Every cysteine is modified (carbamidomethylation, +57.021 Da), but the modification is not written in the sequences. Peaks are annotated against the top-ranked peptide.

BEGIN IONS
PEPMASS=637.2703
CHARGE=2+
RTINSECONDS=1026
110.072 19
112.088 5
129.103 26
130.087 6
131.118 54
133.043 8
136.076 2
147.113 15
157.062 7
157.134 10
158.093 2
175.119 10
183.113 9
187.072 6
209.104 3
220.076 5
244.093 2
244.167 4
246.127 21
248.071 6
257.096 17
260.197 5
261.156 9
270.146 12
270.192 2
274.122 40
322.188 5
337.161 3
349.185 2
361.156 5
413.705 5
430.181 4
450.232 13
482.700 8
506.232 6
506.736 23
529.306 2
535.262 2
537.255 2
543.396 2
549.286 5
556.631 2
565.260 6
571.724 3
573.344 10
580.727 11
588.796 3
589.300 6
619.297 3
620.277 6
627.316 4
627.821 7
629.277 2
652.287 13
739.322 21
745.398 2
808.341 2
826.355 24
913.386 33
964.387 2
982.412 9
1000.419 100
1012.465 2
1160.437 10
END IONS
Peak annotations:
  175.119 y1 +R
  349.185 y3 +SS
  450.232 y4 +T
  565.260 y5 +D
  652.287 y6 +S
  739.322 y7 +S
  826.355 y8 +S
  913.386 y9 +S
  1000.419 y10 +S
  580.727 y11++ +C
  274.122 b2 +LC
  361.156 b3 +S
  158.093 y1-NH3
  808.341 y8-H2O
  982.412 y10-H2O
  571.724 y11-H2O++
  430.181 b4-H2O
  246.127 a2
  220.076 CS-CO internal
  248.071 CS internal
  112.088 imm. R-NH3
  133.043 imm. C(cam)
Top candidate: LCSSSSSDTSSR
Confidence: secure, 99%
Modified residues: only the fixed ones; Chemical formula: C46H80N16O24S; Cleavages seen: 10 of 11; Species: Homo sapiens; Measured neutral mass: 1272.526 Da

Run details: Origin (species): Homo sapiens. Sample details: material: cell line; strain: TOV112D. Enzyme used for proteolysis: trypsin. Dissociation method: HCD.